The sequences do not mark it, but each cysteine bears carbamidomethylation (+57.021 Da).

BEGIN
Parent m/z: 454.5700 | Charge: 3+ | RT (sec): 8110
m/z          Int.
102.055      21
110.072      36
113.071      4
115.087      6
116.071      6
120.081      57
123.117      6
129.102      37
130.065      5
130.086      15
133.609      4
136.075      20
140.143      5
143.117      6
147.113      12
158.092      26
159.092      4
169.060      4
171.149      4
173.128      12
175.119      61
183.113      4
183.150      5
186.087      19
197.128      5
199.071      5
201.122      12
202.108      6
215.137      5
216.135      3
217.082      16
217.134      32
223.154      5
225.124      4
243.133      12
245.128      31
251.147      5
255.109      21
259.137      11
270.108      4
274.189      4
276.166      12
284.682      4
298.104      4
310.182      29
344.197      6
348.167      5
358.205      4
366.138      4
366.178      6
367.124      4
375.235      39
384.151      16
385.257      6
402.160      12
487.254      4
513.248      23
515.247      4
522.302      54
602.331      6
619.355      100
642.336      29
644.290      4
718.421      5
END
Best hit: NASEIEVPFVTR (high)
Modifications: none | Theoretical neutral mass: 1360.6987 Da | Intensity explained: 69% | Bonds covered: 9 of 11 | Source protein: Glia-derived nexin (SERPINE2, P07093) | Neutral mass: 1360.688 Da | Stretches of unproven order: N1-A2, S3-E4
Peaks accounted for: y1 (175.119), y2 (276.166), y3 (375.235), y4 (522.302), y5 (619.355), y5 2+ (310.182), y6 (718.421), b2 (186.087), b4 (402.160), b5 (515.247), b6 (644.290), y2-NH3 (259.137), y3-NH3 (358.205), y5-NH3 (602.331), b2-NH3 (169.060), b3-H2O (255.109), b4-H2O (384.151), a2 (158.092), a5 (487.254), int. VT-CO (173.128), int. VT-H2O (183.113), int. VP (197.128), int. SE-H2O (199.071), int. VT (201.122), int. EI-CO (215.137), int. SE (217.082), int. PF-CO (217.134), int. EI-H2O (225.124), int. EI (243.133), int. PF (245.128), int. VPF (344.197), imm. E (102.055), imm. F (120.081)

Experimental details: Organism(s): Homo sapiens. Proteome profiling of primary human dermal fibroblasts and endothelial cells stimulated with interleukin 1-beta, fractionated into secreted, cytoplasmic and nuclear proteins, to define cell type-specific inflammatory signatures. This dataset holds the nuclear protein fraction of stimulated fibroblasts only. The digestion used trypsin. Fragmentation was done with HCD.